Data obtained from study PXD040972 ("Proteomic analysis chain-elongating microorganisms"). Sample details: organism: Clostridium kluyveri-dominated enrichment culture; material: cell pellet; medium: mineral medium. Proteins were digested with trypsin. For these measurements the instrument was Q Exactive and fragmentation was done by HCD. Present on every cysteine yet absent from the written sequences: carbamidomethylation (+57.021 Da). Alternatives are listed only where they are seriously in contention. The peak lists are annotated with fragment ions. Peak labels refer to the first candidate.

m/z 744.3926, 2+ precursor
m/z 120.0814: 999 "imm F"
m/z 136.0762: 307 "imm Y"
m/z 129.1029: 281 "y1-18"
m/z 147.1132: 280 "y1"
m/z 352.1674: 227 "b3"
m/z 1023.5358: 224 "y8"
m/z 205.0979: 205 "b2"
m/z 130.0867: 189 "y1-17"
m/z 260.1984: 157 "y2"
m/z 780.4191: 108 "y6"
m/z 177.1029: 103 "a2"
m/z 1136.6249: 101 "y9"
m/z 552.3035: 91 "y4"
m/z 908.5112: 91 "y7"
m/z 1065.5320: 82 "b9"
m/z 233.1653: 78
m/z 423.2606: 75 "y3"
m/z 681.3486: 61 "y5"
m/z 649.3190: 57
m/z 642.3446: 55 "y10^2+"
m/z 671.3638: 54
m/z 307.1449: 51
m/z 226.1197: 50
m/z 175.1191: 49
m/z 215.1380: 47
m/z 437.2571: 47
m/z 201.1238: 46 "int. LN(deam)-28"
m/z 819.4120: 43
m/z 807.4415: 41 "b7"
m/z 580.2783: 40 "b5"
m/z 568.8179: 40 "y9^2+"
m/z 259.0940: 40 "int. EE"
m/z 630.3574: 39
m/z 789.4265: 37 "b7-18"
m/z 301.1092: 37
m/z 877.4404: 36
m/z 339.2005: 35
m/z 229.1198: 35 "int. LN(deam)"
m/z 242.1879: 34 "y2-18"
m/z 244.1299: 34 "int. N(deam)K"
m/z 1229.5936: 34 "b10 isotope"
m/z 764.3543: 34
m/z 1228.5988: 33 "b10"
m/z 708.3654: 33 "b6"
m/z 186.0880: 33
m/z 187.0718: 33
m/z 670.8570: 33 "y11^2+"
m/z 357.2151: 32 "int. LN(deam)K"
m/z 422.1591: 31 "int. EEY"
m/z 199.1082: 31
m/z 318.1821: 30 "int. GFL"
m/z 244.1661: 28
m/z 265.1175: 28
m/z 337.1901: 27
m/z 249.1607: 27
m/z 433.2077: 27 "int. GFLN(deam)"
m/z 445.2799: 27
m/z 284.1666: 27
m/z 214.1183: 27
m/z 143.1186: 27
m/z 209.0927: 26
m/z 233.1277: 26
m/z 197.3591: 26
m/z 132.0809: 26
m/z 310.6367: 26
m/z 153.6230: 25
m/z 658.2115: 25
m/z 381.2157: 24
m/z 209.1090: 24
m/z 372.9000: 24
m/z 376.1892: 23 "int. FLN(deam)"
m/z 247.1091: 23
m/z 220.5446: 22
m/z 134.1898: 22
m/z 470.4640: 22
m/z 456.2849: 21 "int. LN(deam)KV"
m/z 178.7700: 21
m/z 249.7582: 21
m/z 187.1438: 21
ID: FGFLN(deam)KVEEYLK
Probability correct: 0.99
Modified residues: deamidation on N5; Molecular formula: C72H106N14O20; Monoisotopic mass: 1486.7708 Da; Explained intensity: 76%; Residues whose order the peaks leave open: none